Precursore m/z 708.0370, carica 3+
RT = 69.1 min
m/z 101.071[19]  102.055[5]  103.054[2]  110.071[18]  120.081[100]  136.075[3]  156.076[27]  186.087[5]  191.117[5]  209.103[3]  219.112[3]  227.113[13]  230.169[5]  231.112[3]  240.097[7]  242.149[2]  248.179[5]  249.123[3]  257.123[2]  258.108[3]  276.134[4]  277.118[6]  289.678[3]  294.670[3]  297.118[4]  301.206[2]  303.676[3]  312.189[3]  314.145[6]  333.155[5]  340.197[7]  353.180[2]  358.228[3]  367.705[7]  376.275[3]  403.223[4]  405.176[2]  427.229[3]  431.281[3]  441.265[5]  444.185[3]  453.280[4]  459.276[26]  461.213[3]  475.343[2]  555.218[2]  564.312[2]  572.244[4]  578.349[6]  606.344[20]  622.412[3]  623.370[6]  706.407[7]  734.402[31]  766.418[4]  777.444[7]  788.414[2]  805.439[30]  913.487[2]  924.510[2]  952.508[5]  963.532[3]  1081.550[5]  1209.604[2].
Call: (tmt)-AGTFQAFEQFGQQLLAH, probability 99%
Modified residues: a TMT 6/10/11-plex tag on the N-terminus
Chemical formula: C95[13C]4H145N24[15N]O27
Intensity explained: 87%
Bond coverage: 14 of 16
Observed mass: 2121.089 Da
Stretches of unproven order: G11-Q13
Peak annotations: 101.071 imm(Q), 102.055 imm(E), 110.071 imm(H), 120.081 imm(F), 156.076 y1, 186.087 GQ internal, 191.117 AF-CO internal, 209.103 y2-H2O, 219.112 AF internal, 227.113 y2, 230.169 whole tag, 231.112 TF-H2O internal, 240.097 EQ-H2O internal, 242.149 QL internal, 249.123 TF internal, 257.123 QQ internal, 258.108 EQ internal, 276.134 FQ internal, 277.118 FE internal, 301.206 b1, 314.145 GQQ internal, 333.155 QFG internal, 340.197 y3, 358.228 b2, 405.176 FEQ internal, 427.229 GQQL internal, 431.281 a3, 441.265 b3-H2O, 453.280 y4, 459.276 b3, 461.213 QFGQ internal, 564.312 y5-NH3, 578.349 a4, 606.344 b4, 706.407 a5, 734.402 b5, 766.418 y7, 777.444 a6, 788.414 b6-NH3, 805.439 b6, 913.487 y8, 924.510 a7, 952.508 b7, 1081.550 b8, 1209.604 b9

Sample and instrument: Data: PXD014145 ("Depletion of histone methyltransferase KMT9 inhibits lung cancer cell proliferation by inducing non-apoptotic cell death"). Species sampled: Homo sapiens. Experimental condition: strain: A549; material: cells; time: 3 days after transfection; medium: DMEM with 10% fetal calf serum; mixed conditions: siControl and siKMT9alpha knock-down, 4 replicates each. Digestion: trypsin. Acquisition details: instrument Q Exactive, fragmentation HCD.